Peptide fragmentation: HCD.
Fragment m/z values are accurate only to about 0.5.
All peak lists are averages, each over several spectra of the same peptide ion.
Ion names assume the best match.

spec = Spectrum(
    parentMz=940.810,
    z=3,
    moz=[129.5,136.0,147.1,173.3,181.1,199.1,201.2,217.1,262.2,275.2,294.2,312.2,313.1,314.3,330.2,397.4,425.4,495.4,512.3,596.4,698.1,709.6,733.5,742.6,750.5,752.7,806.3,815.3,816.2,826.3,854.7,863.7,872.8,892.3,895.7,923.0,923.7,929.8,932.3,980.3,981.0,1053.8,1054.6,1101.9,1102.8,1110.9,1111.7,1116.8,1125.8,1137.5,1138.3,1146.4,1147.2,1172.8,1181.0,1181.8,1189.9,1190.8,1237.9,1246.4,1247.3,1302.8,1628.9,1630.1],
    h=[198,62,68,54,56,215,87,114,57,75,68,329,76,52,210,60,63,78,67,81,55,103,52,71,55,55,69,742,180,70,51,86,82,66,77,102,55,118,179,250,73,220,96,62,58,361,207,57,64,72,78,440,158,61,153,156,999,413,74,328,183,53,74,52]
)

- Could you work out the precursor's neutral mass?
  A neutral mass of 2819.408 Da follows from (m/z − 1.00728) × 3.

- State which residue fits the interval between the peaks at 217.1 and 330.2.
  The two peaks differ by 113.1; this matches leucine or isoleucine (L/I), residue mass 113.1.

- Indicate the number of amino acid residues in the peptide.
  A total of 25 residues.

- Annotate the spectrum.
  147.1 y1, 275.2 y2, 495.4 y4, 596.4 y5, 709.6 y6, 895.7 y8, 698.1 y12 2+, 1628.9 y14, 815.3 y14 2+, 872.8 y15 2+, 929.8 y16 2+, 980.3 y17 2+, 1053.8 y18 2+, 1110.9 y19 2+, 1146.4 y20 2+, 1189.9 y21 2+, 1246.4 y22 2+, 1302.8 y23 2+, 217.1 b2, 330.2 b3, 863.7 y15-H2O 2+, 199.1 b2-H2O, 312.2 b3-H2O, 425.4 b4-H2O, 512.3 b5-H2O, 1181.0 y21-H2O 2+ or y21-NH3 2+, 136.0 immonium Y

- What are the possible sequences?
  ESLLSANFTNDPHRDVESVLTGYKK (confidence 99%)